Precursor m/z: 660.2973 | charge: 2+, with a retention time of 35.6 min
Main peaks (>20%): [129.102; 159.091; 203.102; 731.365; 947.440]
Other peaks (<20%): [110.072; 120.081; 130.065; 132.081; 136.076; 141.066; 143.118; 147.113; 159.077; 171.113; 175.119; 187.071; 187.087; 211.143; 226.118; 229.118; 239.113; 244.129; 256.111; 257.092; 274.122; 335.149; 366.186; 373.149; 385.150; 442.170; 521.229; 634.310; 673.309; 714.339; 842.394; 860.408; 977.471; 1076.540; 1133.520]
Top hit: GEWSEPLWC(+57.02)R
Certainty: almost certain
Runners-up: n/a
PTMs: carbamidomethylation on C9 | Chemical formula: C59H82N16O17S | Calculated mass: 1318.5765 Da | Mass error: +2.7 ppm | Explained intensity: 62% | Species: Homo sapiens | Residues the ladder does not order: G1-E2
Peak labels: 159.091 is imm W; 731.365 is y5+; 947.440 is y7+; 860.408 is y6+; 175.119 is y1+; 187.071 is b2+; 335.149 is y2+; 159.077 is a2+; 521.229 is y3+; 1133.520 is y8+; 714.339 is y5-NH3+; 373.149 is b3+; 366.186 is y5++; 842.394 is y6-H2O+; 442.170 is b4-H2O+; 634.310 is y4+; 211.143 is internal-PL

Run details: The sample originates from Homo sapiens. Sample conditions: material: urine; clinical group: healthy; extract: protein fraction (ultrafiltration retentate, digested); fraction: fraction 6; method: LC-MS/MS, Q Exactive. Fragment ions were generated by HCD.